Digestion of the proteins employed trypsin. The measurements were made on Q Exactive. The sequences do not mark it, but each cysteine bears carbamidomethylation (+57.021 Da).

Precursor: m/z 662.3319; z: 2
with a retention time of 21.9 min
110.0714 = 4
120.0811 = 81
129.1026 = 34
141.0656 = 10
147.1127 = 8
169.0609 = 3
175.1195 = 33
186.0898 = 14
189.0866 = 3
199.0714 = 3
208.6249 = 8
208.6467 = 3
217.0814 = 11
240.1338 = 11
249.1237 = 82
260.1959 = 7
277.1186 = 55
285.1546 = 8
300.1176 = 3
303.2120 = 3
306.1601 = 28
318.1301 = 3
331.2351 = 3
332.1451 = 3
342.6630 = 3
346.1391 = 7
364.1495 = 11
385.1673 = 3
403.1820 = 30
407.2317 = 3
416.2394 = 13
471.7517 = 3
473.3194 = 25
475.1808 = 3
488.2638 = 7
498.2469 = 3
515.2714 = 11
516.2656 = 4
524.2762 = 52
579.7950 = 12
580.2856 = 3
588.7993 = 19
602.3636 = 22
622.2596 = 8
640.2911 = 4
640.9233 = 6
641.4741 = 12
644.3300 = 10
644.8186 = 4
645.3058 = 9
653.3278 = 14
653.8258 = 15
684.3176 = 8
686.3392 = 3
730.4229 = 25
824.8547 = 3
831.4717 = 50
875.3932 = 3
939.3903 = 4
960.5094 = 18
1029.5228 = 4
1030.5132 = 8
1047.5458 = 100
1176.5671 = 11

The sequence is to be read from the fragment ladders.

The precursor is at m/z 662.3319, its charge is 2+, and its neutral mass is 1322.649 Da.

From the C-terminus, the y series, with water plus one proton (19.018) as its origin:
y1 175.1195: +156.1017 = R
y2 303.2120: +128.0925 = K
y4 473.3194: +170.1074 = a gap (could be A + V, or G + L/I, in either order)
y5 602.3636: +129.0442 = E
y6 730.4229: +128.0593 = Q
y7 831.4717: +101.0488 = T
y8 960.5094: +129.0377 = E
y9 1047.5458: +87.0364 = S
From the last y ion up to MH+: 276.11 = a gap (could be E + F, in either order)

With a proton (1.007) as the starting point, the b ladder from the N-terminus reads:
b2 277.1186: +276.1113 = a gap (could be E + F, in either order)
b3 364.1495: +87.0309 = S

Reading, N- to C-terminus: {276.1113}SETQE{170.1074}KR (unresolved stretches are given as masses).

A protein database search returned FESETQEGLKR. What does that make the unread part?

276.1113 = FE (calculated 276.111)
170.1074 = GL (calculated 170.106)
Peptide mass: 1322.647 Da (calculated).

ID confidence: secure
Fragment assignments: y1 at 175.1195, y2 at 303.2120, y4 at 473.3194, y5 at 602.3636, y6 at 730.4229, y7 at 831.4717, y7^2 at 416.2394, y8 at 960.5094, y9 at 1047.5458, y9^2 at 524.2762, y10^2 at 588.7993, b2 at 277.1186, b3 at 364.1495, y7-H2O^2 at 407.2317, y8-H2O^2 at 471.7517, y9-NH3 at 1030.5132, y9-H2O^2 at 515.2714, y10-H2O^2 at 579.7950, y10-NH3^2 at 580.2856, b3-H2O at 346.1391, b4-H2O at 475.1808, a2 at 249.1237, precursor-H2O^2 at 653.3278, precursor-NH3^2 at 653.8258, ES-CO internal at 189.0866, ES-H2O internal at 199.0714, ES internal at 217.0814, SET-H2O internal at 300.1176, SET internal at 318.1301, immonium F at 120.0811